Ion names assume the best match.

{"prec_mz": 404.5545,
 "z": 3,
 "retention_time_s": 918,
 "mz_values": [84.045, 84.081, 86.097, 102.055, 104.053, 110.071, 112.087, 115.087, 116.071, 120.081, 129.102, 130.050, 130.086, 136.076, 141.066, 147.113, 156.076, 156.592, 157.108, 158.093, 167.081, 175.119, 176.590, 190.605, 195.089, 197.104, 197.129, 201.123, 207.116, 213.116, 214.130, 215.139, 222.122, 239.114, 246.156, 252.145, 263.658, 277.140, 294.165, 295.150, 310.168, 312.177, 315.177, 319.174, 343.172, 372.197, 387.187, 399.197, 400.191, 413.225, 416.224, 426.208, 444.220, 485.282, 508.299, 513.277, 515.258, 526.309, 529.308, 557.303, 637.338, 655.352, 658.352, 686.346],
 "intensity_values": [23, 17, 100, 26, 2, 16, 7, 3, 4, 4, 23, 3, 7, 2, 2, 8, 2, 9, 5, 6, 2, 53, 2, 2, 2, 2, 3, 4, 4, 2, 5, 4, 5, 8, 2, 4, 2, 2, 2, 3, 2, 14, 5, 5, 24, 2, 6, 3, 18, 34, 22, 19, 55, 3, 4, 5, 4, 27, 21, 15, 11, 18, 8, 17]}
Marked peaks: [(175.119, "y1 +R"), (312.177, "y2 +H"), (156.592, "y2^2+"), (413.225, "y3 +T"), (207.116, "y3^2+"), (526.309, "y4 +L"), (263.658, "y4^2+"), (655.352, "y5 +E"), (214.130, "b2 +RG"), (343.172, "b3 +E"), (444.220, "b4 +T"), (557.303, "b5 +I"), (686.346, "b6 +E"), (157.108, "y1-H2O"), (158.093, "y1-NH3"), (294.165, "y2-H2O"), (295.150, "y2-NH3"), (508.299, "y4-H2O"), (637.338, "y5-H2O"), (319.174, "y5-H2O^2+"), (197.104, "b2-NH3"), (426.208, "b4-H2O"), (315.177, "a3"), (416.224, "a4"), (529.308, "a5"), (658.352, "a6"), (197.129, "int TI-H2O"), (215.139, "int TI"), (239.114, "int TH"), (84.045, "immonium E-H2O"), (86.097, "immonium L/I"), (102.055, "immonium E"), (110.071, "immonium H"), (112.087, "immonium R-NH3")]
Best candidate: RGETIELTHR - high, 99%
Modifications: none | Elemental formula: C50H86N18O17 | Precursor error: -0.1 ppm | Explained intensity: 80% | Precursor neutral mass: 1210.642 Da | Stretches of unproven order: R1-G2

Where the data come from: organism=Priestia megaterium NBRC 15308 = ATCC 14581. Experimental condition: strain: NBRC 15308 (ATCC 14581). Proteolysis was carried out with trypsin. For these measurements the instrument was Q Exactive.